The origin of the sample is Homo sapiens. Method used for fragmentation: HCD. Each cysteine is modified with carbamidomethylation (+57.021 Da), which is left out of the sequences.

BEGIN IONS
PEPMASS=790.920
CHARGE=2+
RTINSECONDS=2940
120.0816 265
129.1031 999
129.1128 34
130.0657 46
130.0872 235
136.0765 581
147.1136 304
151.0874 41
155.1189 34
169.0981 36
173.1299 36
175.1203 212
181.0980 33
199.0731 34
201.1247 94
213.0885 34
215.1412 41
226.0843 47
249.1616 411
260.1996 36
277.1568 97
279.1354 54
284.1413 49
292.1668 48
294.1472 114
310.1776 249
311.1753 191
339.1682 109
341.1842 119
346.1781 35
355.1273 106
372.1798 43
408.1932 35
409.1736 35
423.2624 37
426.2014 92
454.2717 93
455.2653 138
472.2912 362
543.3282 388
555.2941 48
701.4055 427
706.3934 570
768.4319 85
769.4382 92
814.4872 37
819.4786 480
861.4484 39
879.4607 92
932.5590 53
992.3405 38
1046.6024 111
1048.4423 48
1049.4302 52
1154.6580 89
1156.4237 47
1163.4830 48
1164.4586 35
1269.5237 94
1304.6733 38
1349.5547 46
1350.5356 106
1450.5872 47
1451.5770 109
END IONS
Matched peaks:
175.1203 → y1 +R
472.2912 → y4 +PSL
543.3282 → y5 +A
706.3934 → y6 +Y
819.4786 → y7 +L
932.5590 → y8 +L
1046.6024 → y9 +N
277.1568 → b2 +YL
455.2653 → y4-NH3
249.1616 → a2
169.0981 → AP internal
173.1299 → SL-CO internal
201.1247 → SL internal
372.1798 → LEE internal
129.1128 → immonium R
136.0765 → immonium Y
What it could be:
- YLEENLLYAPSLR (confidence 99%)
Theoretical neutral mass: 1579.8246 Da | Explained intensity: 42% | Source protein: ATP-dependent RNA helicase DHX30 (DHX30, Q7L2E3) | Precursor neutral mass: 1579.825 Da